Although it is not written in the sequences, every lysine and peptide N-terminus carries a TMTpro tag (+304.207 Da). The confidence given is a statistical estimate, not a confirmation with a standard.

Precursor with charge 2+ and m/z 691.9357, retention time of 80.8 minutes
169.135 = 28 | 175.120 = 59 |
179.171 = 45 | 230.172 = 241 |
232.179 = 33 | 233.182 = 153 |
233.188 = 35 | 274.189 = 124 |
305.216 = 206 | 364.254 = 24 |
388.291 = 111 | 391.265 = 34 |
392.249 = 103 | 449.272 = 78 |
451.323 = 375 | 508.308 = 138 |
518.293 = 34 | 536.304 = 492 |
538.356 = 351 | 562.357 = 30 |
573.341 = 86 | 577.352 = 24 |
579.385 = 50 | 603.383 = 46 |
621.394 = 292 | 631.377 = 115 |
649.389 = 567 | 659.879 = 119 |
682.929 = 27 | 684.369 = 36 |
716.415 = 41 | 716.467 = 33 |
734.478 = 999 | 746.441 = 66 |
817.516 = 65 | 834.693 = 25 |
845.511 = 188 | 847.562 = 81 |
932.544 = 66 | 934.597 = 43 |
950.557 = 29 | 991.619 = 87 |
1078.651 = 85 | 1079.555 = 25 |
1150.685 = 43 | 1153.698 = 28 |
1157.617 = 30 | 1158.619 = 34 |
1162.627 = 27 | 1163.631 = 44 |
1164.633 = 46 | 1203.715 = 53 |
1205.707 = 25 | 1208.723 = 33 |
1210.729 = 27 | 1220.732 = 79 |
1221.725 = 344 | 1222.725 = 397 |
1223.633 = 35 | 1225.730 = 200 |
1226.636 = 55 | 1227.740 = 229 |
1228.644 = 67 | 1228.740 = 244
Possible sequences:
#1 SGSLPVSK, very high, 99%
Mods: only the fixed ones | Elemental formula: C49[13C]14H109N11[15N]4O18 | Theoretical neutral mass: 1381.8426 Da | Share of listed intensity explained: 56% | Organism: Mus musculus | Precursor neutral mass: 1381.857 Da
Annotated peaks:
169.135 = 28 "?" | 175.120 = 59 "?" |
179.171 = 45 "?" | 230.172 = 241 "?" |
232.179 = 33 "?" | 233.182 = 153 "?" |
233.188 = 35 "?" | 274.189 = 124 "?" |
305.216 = 206 "whole tag" | 364.254 = 24 "a1" |
388.291 = 111 "?" | 391.265 = 34 "?" |
392.249 = 103 "b1" | 449.272 = 78 "b2" |
451.323 = 375 "y1" | 508.308 = 138 "a3" |
518.293 = 34 "b3-18" | 536.304 = 492 "b3" |
538.356 = 351 "y2" | 562.357 = 30 "?" |
573.341 = 86 "?" | 577.352 = 24 "?" |
579.385 = 50 "?" | 603.383 = 46 "?" |
621.394 = 292 "a4" | 631.377 = 115 "b4-18" |
649.389 = 567 "b4" | 659.879 = 119 "?" |
682.929 = 27 "precursor-18(2+)" | 684.369 = 36 "?" |
716.415 = 41 "?" | 716.467 = 33 "y4-18" |
734.478 = 999 "y4" | 746.441 = 66 "b5" |
817.516 = 65 "a6" | 834.693 = 25 "?" |
845.511 = 188 "b6" | 847.562 = 81 "y5" |
932.544 = 66 "b7" | 934.597 = 43 "y6" |
950.557 = 29 "?" | 991.619 = 87 "y7" |
1078.651 = 85 "?" | 1079.555 = 25 "?" |
1150.685 = 43 "?" | 1153.698 = 28 "?" |
1157.617 = 30 "?" | 1158.619 = 34 "?" |
1162.627 = 27 "?" | 1163.631 = 44 "?" |
1164.633 = 46 "?" | 1203.715 = 53 "?" |
1205.707 = 25 "?" | 1208.723 = 33 "?" |
1210.729 = 27 "?" | 1220.732 = 79 "?" |
1221.725 = 344 "?" | 1222.725 = 397 "?" |
1223.633 = 35 "?" | 1225.730 = 200 "?" |
1226.636 = 55 "?" | 1227.740 = 229 "?" |
1228.644 = 67 "?" | 1228.740 = 244 "?"

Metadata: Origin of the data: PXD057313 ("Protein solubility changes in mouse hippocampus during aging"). Derived from Mus musculus. The study examines how protein solubility changes in the mouse hippocampus during aging, profiling soluble and insoluble protein fractions. Samples from different ages and fractions were labelled with 18-plex TMT, pooled, and fractionated by basic pH reverse phase chromatography, so each run holds all conditions. Sample conditions: run type: fraction series; material: hippocampus; fraction: 6. Proteins were cut into peptides with trypsin. Instrument: Orbitrap Exploris 480 (fragmentation by HCD).